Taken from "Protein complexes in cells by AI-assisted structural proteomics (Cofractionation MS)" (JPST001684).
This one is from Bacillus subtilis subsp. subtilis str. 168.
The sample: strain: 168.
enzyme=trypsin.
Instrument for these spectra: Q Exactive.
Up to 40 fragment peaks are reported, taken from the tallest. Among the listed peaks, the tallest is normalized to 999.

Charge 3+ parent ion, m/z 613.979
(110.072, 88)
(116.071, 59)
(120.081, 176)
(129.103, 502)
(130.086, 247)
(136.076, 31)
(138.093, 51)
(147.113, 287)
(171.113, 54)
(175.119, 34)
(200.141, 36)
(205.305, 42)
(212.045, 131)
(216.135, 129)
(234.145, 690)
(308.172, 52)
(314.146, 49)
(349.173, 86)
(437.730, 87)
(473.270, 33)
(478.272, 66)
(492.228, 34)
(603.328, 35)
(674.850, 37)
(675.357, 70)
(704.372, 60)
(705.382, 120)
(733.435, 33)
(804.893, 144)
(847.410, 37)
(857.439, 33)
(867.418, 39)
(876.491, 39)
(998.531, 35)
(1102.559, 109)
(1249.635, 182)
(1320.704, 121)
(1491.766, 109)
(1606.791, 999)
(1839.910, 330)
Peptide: REGFIRDVEFVE(me)DSK
P(correct): 90%
Chemical formula: C81H126N22O27
Calculated mass: 1838.9163 Da
Backbone bonds with an ion: 9 of 14
Protein match: Small ribosomal subunit protein uS8 (rpsH, P12879)
Protein positions: 42-56
Protein's organism: Bacillus subtilis
Order not fixed by the main ion series: R1-I5, R6-D7
Fragment assignments:
120.081 imm. F
129.103 y1-18
130.086 y1-17
147.113 y1
216.135 y2-18
234.145 y2
349.173 y3
437.730 b7^2
492.228 y4
603.328 b5
674.850 b11^2
847.410 b14^2
857.439 b7-17
867.418 y7
1102.559 b9
1249.635 b10
1491.766 b12
1606.791 b13